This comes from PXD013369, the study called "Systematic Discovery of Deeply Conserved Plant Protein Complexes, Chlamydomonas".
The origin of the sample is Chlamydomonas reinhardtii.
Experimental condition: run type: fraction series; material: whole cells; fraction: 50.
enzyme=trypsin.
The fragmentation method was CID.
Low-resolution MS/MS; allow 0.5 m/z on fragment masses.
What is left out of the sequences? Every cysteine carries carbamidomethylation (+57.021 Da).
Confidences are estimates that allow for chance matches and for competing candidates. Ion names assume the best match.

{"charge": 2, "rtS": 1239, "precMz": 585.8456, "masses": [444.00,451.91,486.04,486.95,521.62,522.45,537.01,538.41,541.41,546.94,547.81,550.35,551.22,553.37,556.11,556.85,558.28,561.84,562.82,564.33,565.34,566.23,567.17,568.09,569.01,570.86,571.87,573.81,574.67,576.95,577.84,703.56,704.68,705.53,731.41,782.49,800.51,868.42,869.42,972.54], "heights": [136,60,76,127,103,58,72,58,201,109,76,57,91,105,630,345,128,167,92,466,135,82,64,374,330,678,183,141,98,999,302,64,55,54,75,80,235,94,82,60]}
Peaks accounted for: 486.95 [y9²⁺], 551.22 [b6-H2O], 576.95 [parent-H2O²⁺], 731.41 [y6], 868.42 [b9], 972.54 [y9]
Putative IDs:
1) VVAAVEEGLRK - 0.90
Share of listed intensity explained: 20%
Backbone bonds with an ion: 3 of 10
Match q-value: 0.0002
Protein: Radical SAM core domain-containing protein (CHLRE_09g390801v5, A0A2K3DE43)
Position in protein: 393-403
Taxon: Chlamydomonas reinhardtii
Precursor neutral mass: 1169.677 Da
Residues the ladder does not order: A3-V5, E6-L9, R10-K11